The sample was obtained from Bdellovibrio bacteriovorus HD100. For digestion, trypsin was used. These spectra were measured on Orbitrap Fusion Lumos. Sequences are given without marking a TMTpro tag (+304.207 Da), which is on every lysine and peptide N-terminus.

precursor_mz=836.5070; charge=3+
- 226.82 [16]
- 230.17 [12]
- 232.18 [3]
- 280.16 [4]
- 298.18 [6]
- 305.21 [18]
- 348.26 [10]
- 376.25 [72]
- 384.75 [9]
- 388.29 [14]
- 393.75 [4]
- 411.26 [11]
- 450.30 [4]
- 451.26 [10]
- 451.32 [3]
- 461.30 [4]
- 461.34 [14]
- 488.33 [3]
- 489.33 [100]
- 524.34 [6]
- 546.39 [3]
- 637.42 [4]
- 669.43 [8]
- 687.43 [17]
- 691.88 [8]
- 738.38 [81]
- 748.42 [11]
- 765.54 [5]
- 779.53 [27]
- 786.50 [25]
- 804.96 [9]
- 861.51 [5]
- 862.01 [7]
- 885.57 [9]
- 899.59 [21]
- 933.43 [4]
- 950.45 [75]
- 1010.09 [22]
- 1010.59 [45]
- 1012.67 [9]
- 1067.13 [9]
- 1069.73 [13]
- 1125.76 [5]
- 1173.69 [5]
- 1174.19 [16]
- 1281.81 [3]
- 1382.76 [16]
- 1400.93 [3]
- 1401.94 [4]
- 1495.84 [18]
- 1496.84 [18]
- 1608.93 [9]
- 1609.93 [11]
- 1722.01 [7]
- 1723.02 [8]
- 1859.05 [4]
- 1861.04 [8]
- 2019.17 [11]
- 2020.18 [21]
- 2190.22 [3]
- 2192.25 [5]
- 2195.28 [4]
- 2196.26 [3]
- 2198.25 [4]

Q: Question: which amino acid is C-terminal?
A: Arginine [R].

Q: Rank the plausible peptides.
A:
1. AIPTVLILKPDGTELYR [confident, 99%]

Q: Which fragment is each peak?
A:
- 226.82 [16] [none]
- 230.17 [12] [none]
- 232.18 [3] [none]
- 280.16 [4] [internal PTV-18]
- 298.18 [6] [internal PTV]
- 305.21 [18] [whole tag]
- 348.26 [10] [a1]
- 376.25 [72] [b1]
- 384.75 [9] [none]
- 388.29 [14] [none]
- 393.75 [4] [none]
- 411.26 [11] [internal IPTV]
- 450.30 [4] [none]
- 451.26 [10] [y3]
- 451.32 [3] [none]
- 461.30 [4] [none]
- 461.34 [14] [a2]
- 488.33 [3] [none]
- 489.33 [100] [b2]
- 524.34 [6] [internal PTVLI]
- 546.39 [3] [internal LK]
- 637.42 [4] [internal PTVLIL]
- 669.43 [8] [b4-18]
- 687.43 [17] [b4]
- 691.88 [8] [y9^2]
- 738.38 [81] [y6]
- 748.42 [11] [y10^2]
- 765.54 [5] [none]
- 779.53 [27] [b9^2]
- 786.50 [25] [b5]
- 804.96 [9] [y11^2]
- 861.51 [5] [y12^2]
- 862.01 [7] [y12^2 isotope]
- 885.57 [9] [b11^2]
- 899.59 [21] [b6]
- 933.43 [4] [y8-17]
- 950.45 [75] [y8]
- 1010.09 [22] [y15^2]
- 1010.59 [45] [y15^2 isotope]
- 1012.67 [9] [b7]
- 1067.13 [9] [none]
- 1069.73 [13] [none]
- 1125.76 [5] [b8]
- 1173.69 [5] [none]
- 1174.19 [16] [none]
- 1281.81 [3] [none]
- 1382.76 [16] [y9]
- 1400.93 [3] [none]
- 1401.94 [4] [none]
- 1495.84 [18] [y10]
- 1496.84 [18] [y10 isotope]
- 1608.93 [9] [y11]
- 1609.93 [11] [y11 isotope]
- 1722.01 [7] [y12]
- 1723.02 [8] [y12 isotope]
- 1859.05 [4] [none]
- 1861.04 [8] [none]
- 2019.17 [11] [y15]
- 2020.18 [21] [y15 isotope]
- 2190.22 [3] [none]
- 2192.25 [5] [none]
- 2195.28 [4] [none]
- 2196.26 [3] [none]
- 2198.25 [4] [none]

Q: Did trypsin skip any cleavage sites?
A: Zero.

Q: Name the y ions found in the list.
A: y3, y6, y8, y9, y10, y11, y12 and y15.